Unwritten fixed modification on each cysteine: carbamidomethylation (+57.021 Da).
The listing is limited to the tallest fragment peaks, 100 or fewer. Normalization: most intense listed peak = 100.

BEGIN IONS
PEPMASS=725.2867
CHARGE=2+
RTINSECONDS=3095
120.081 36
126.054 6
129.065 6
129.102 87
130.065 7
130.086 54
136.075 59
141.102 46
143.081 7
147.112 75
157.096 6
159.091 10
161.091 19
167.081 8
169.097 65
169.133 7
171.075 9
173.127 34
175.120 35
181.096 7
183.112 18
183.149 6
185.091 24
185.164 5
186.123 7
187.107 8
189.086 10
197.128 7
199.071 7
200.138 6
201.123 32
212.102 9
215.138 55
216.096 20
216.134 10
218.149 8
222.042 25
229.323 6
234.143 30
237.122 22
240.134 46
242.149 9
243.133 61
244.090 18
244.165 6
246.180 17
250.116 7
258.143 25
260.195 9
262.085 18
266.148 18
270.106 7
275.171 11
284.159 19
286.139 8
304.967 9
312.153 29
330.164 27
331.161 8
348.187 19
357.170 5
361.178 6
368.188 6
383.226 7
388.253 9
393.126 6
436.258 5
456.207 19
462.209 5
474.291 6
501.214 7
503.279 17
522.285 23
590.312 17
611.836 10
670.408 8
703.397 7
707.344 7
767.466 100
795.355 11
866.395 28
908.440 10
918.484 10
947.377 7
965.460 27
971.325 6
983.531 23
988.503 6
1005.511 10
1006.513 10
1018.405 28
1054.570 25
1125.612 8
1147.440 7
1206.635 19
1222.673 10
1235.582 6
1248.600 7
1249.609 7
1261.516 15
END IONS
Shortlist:
#1 STNEAMEWMNSK + a sodium ion in place of a proton (+21.982 Da) (site open) - 90%
Protein: Heat shock 70 kDa protein 4 (Hspa4, Q61316) | Observed mass: 1448.559 Da
Annotation: 129.102 is y1-H2O+, 130.086 is y1-NH3+, 147.112 is y1+, 159.091 is imm. W, 161.091 is a2+, 171.075 is b2-H2O+, 189.086 is b2+, 216.134 is y2-H2O+, 234.143 is y2+, 331.161 is y3-NH3+, 348.187 is y3+, 947.377 is y7+, 1018.405 is y8+, 1147.440 is y9+

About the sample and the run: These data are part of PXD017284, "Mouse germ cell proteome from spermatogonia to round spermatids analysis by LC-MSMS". Biological source: Mus musculus. Conditions of this sample: material: male germ cells; fraction: fraction 1. Protein cleavage by trypsin. Fragment spectra were generated by HCD and measured on Q Exactive HF.